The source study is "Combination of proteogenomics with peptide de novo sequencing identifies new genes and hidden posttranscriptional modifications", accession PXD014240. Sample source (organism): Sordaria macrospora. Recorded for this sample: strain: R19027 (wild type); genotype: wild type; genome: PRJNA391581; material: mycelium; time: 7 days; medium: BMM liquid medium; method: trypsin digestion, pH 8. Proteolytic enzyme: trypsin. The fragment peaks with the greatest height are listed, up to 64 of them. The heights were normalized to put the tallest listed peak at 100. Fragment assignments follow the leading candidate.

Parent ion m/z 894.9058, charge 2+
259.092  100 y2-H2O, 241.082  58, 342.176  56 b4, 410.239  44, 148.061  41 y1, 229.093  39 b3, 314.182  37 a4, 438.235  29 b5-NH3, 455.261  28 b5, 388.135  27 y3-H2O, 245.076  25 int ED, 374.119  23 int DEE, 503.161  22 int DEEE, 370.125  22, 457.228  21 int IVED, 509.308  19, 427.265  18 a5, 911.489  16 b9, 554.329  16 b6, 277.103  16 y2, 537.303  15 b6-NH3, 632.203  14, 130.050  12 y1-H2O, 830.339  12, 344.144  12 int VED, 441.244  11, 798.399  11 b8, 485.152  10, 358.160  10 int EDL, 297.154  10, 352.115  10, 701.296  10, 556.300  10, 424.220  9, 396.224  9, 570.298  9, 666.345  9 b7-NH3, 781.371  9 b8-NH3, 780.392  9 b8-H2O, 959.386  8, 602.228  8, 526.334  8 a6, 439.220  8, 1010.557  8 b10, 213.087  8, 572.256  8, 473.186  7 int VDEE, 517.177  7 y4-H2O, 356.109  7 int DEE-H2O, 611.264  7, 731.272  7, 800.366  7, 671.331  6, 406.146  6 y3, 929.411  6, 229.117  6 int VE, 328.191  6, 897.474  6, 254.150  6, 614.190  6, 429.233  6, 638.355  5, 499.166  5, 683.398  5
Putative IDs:
1. GGNLIVEDLVDEEEEE 0.99
Molecular formula: C74H117N17O34; Calculated monoisotopic mass: 1787.7949 Da; Explained intensity: 63%; Cleavages seen: 10 of 15; Precursor neutral mass: 1787.797 Da